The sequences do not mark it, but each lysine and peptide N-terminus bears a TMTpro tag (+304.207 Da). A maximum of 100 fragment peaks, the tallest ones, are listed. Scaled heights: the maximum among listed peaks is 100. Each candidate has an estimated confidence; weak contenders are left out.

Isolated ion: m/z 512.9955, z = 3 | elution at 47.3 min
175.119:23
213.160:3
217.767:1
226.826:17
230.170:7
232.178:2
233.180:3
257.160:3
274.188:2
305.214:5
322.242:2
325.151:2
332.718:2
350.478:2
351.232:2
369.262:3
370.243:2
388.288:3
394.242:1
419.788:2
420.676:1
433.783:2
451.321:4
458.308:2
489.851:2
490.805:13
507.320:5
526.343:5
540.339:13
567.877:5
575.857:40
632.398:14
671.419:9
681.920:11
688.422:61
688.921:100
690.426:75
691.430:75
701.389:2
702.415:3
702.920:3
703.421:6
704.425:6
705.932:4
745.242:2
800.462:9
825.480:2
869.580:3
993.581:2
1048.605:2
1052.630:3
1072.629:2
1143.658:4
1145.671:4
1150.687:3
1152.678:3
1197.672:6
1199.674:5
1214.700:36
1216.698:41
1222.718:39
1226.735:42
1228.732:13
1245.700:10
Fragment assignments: 175.119 [y1], 274.188 [y2], 458.308 [y4], 671.419 [y6], 800.462 [y7], 369.262 [b1 2+], 433.783 [b2 2+], 490.805 [b3 2+], 540.339 [b4 2+], 575.857 [b5 2+], 632.398 [b6 2+], 257.160 [y2-NH3], 370.243 [y3-NH3], 507.320 [parent-NH3 3+], 305.214 [tag ion]
Peptide: KENVALVR
Estimated confidence: firm, 99%
Elemental formula: C56[13C]14H123N15[15N]4O18
Protein match: oxoglutarate dehydrogenase (succinyl-transferring) (sucA, Q6MJP2)
Observed mass: 1535.965 Da
Order not fixed by the main ion series: none

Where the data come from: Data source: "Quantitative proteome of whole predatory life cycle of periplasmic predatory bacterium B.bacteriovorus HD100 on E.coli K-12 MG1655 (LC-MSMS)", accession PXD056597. Sample organism: Bdellovibrio bacteriovorus HD100. Sample details: strain: HD100 and K-12 MG1655; material: cell pellet; genotype: wild type; medium: Ca/HEPES buffer. The protein sample was treated with trypsin for digestion. Instrument: Orbitrap Fusion Lumos.